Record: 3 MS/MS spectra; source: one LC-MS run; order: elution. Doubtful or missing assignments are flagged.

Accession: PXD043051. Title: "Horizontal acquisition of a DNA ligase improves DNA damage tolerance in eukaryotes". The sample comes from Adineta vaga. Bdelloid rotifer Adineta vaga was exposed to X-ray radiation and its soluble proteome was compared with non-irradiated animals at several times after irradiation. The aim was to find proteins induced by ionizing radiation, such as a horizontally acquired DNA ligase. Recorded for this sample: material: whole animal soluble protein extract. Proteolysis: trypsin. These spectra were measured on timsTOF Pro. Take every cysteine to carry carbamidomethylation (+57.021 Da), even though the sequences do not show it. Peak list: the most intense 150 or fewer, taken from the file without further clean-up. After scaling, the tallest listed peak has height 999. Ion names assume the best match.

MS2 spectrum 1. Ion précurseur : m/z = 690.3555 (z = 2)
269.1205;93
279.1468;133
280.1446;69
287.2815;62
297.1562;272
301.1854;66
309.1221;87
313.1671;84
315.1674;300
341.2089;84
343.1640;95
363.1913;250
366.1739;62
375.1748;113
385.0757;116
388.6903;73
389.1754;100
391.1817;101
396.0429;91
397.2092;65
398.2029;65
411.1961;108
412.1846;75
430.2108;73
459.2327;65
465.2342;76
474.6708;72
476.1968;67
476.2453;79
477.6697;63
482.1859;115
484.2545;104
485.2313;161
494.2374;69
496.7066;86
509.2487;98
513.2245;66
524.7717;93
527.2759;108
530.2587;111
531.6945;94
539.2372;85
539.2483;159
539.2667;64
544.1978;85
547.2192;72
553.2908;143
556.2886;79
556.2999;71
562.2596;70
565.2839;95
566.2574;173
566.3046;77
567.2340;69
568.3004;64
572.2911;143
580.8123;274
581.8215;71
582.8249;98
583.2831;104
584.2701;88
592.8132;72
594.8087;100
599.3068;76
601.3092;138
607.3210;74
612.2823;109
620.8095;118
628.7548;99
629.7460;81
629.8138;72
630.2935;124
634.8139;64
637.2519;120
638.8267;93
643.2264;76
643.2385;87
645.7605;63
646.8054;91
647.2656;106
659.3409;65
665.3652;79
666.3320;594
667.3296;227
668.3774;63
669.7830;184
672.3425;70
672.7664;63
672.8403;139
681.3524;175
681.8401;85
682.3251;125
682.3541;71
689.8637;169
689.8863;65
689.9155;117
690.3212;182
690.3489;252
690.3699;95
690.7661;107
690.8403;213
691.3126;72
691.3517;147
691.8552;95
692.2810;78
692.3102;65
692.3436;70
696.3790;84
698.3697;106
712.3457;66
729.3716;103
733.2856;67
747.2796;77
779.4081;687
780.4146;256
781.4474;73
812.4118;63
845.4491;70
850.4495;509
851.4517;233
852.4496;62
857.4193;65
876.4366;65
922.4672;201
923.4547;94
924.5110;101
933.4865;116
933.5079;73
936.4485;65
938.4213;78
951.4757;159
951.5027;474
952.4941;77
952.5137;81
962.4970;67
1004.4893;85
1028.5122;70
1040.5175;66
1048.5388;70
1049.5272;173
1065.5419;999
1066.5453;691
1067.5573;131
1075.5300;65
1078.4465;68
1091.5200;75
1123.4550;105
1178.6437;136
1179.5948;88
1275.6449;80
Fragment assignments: nothing assigned
First choice: unassigned
Measured neutral mass: 1378.696 Da

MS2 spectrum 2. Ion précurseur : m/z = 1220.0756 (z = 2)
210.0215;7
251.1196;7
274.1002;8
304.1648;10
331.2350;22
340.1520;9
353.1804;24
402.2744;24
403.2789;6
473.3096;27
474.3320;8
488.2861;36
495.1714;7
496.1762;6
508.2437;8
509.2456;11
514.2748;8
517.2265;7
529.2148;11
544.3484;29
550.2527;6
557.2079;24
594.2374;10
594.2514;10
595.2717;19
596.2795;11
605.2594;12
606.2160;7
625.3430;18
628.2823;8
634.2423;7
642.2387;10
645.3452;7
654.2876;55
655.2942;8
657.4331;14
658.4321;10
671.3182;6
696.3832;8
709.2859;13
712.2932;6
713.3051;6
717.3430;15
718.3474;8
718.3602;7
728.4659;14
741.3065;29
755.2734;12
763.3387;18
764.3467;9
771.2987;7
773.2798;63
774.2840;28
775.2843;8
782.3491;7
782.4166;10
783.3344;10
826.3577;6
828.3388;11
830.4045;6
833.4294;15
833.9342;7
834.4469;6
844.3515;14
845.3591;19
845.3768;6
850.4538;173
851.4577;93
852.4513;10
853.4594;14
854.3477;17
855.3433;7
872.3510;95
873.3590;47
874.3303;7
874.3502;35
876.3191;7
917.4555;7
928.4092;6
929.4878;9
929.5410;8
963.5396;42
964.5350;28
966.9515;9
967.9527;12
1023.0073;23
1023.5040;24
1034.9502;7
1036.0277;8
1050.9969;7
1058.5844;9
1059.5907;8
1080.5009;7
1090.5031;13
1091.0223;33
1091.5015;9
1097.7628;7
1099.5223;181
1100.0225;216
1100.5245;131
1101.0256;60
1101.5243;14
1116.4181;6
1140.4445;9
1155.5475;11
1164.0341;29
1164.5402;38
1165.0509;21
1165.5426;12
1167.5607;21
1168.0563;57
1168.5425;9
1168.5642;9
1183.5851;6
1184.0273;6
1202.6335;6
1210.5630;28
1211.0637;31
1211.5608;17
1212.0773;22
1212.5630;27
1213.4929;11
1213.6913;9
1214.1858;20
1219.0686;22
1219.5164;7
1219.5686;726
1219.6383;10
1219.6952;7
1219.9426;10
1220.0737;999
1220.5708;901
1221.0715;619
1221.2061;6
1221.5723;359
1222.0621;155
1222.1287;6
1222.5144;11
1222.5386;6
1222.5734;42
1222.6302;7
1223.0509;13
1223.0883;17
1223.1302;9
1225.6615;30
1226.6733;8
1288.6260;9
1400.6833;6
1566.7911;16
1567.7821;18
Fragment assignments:
  304.1648 y2+ +ER
  488.2861 y4+ +AI
  625.3430 y5+ +H
  696.3832 y6+ +A
  850.4538 y8+ +PG
  963.5396 y9+ +L
  557.2079 b4+
  773.2798 b6+ +TD
  872.3510 b7+ +V
  833.4294 y8-NH3+
  755.2734 b6-H2O+
  854.3477 b7-H2O+
  251.1196 a2+
  529.2148 a4+
  844.3515 a7+
  495.1714 internal DYTD
  774.2840 b6+ M+1
  775.2843 b6+ M+2
  845.3591 a7+ M+1
  851.4577 y8+ M+1
  855.3433 b7-H2O+ M+1
  873.3590 b7+ M+1
  964.5350 y9+ M+1
First choice: MFDYTDVPEEFVLPGAHAIER via the M+3 peak
Chance of being right: 90%
Alternative assignments: none found
Intensity explained: 12%
Measured neutral mass: 2438.137 Da (M+3 peak)

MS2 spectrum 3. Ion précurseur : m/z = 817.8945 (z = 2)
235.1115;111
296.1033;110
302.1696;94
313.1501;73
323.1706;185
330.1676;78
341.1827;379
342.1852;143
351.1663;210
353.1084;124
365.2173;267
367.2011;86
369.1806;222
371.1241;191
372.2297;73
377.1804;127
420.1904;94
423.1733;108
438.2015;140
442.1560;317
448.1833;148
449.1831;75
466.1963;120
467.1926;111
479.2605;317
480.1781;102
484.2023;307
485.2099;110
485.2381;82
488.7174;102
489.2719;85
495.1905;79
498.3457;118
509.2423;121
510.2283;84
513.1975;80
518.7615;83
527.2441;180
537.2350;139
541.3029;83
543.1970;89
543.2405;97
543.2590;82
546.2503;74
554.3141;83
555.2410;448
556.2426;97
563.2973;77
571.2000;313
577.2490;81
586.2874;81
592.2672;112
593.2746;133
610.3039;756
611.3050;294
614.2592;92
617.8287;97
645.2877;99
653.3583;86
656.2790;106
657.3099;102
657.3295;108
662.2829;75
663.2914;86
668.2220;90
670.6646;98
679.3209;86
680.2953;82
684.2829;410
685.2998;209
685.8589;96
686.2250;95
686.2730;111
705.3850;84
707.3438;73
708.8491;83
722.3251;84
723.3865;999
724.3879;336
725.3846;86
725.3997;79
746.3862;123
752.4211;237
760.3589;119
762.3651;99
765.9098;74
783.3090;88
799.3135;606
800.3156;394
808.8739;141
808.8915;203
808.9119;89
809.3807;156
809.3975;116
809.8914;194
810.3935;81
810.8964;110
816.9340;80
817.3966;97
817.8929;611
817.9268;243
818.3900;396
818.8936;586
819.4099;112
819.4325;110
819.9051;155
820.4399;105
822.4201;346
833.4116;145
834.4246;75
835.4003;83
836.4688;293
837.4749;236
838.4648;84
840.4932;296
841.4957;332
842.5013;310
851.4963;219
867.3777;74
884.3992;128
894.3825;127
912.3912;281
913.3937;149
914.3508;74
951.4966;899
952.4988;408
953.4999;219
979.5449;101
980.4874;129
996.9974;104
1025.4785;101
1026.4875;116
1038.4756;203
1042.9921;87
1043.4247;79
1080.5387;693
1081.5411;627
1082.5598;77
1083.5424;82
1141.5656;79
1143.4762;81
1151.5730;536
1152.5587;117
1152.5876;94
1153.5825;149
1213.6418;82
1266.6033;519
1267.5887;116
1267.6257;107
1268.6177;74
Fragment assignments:
  365.2173 y3+ +AFK
  479.2605 y4+ +N
  610.3039 y5+ +M
  723.3865 y6+ +L
  836.4688 y7+ +I
  951.4966 y8+ +D
  1080.5387 y9+ +E
  1151.5730 y10+ +A
  1266.6033 y11+ +D
  369.1806 b4+
  484.2023 b5+ +D
  555.2410 b6+ +A
  684.2829 b7+ +E
  799.3135 b8+ +D
  912.3912 b9+ +I
  1025.4785 b10+ +L
  593.2746 y5-NH3+
  351.1663 b4-H2O+
  466.1963 b5-H2O+
  537.2350 b6-H2O+
  894.3825 b9-H2O+
  341.1827 a4+
  527.2441 a6+
  884.3992 a9+
  808.8915 p-H2O++
  809.3807 p-NH3++
  817.8929 p++
  342.1852 a4+ M+1
  485.2099 b5+ M+1
  556.2426 b6+ M+1
  611.3050 y5+ M+1
  724.3879 y6+ M+1
  725.3846 y6+ M+2
  800.3156 b8+ M+1
  809.3975 p-H2O++ M+1
  818.3900 p++ M+1
  818.8936 p++ M+2
  837.4749 y7+ M+1
  913.3937 b9+ M+1
  952.4988 y8+ M+1
  953.4999 y8+ M+2
  1026.4875 b10+ M+1
  1081.5411 y9+ M+1
First choice: LN(-nh3)GTDAEDILMNAFK
Chance of being right: 70%
Alternative assignments: none found
Measured neutral mass: 1633.774 Da